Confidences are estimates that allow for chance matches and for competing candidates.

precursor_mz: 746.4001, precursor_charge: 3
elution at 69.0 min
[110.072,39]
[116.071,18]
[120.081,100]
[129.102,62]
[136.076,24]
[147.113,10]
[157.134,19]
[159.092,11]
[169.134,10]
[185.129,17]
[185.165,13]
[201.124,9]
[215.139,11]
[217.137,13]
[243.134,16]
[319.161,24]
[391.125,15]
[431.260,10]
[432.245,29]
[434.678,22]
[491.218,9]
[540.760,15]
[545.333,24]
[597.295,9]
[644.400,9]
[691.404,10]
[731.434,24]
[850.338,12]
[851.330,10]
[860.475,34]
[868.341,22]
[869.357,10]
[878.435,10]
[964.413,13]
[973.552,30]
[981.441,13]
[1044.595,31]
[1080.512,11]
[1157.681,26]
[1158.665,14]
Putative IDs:
#1 QTTFNEM(+15.99)IVIALESVLLGDK 99%
Modifications: oxidation on M7
Molecular formula: C99H165N23O33S
Precursor error: +5.5 ppm
Measured neutral mass: 2236.178 Da
Order not fixed by the main ion series: Q1-M7, G18-D19
Identified fragments:
120.081: immonium F
129.102: y1-H2O
147.113: y1
157.134: int IA-CO
185.129: int IA
215.139: int LE-CO
243.134: int LE
319.161: y3
432.245: y4
545.333: y5
644.400: y6
731.434: y7
850.338: b7-H2O
851.330: b7-NH3
860.475: y8
868.341: b7
964.413: b8-NH3
973.552: y9
981.441: b8
1044.595: y10
1080.512: b9
1157.681: y11

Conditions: Protease for the digest: trypsin. Peptides were fragmented with HCD and the spectra were recorded on Q Exactive.